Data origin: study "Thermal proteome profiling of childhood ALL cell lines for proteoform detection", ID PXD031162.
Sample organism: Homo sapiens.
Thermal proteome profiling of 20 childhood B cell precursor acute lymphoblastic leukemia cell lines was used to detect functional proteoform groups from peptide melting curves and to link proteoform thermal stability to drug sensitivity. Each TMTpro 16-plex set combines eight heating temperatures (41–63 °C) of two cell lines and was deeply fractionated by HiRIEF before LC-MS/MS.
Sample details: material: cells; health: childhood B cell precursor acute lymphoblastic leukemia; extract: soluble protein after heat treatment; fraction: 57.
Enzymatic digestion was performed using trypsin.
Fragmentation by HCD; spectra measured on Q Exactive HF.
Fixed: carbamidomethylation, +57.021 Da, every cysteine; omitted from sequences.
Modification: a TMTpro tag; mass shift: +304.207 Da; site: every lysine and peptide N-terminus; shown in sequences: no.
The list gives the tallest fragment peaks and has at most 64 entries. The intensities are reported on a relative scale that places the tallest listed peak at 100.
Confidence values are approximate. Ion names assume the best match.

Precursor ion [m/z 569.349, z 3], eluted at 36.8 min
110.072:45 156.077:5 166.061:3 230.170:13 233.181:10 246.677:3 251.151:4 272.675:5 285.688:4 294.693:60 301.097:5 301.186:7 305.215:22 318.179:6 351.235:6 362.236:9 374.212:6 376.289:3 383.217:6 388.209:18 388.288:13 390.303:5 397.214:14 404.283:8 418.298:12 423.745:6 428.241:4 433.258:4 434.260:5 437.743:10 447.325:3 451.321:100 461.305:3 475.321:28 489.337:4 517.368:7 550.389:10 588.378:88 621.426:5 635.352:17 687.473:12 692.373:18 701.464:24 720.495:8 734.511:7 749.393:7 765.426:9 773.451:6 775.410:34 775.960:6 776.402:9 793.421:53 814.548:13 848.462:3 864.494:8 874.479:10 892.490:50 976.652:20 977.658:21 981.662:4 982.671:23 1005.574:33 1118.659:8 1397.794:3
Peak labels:
451.321	y1 +K
588.378	y2 +H
294.693	y2 2+
701.464	y3 +I
351.235	y3 2+
814.548	y4 +L
362.236	b1 +G
475.321	b2 +L
635.352	b3 +C
692.373	b4 +G
793.421	b5 +T
892.490	b6 +V
1005.574	b7 +L
1118.659	b8 +I
775.410	b5-H2O
874.479	b6-H2O
447.325	a2
765.426	a5
864.494	a6
251.151	int(IH)
110.072	Imm-H
305.215	whole tag
Leading candidate: GLCGTVLIHK
Posterior probability: 99%
Alternatives: n/a
PTMs: only the fixed ones | Molecular formula: C64[13C]14H134N16[15N]4O19S | Monoisotopic mass: 1705.0206 Da | Share of listed intensity explained: 66% | Bond coverage: 9 of 9 | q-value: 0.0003 | From protein: Triokinase/FMN cyclase (TKFC, Q3LXA3) | Protein positions: 153-162 | Precursor neutral mass: 1705.025 Da | Order not fixed by the main ion series: none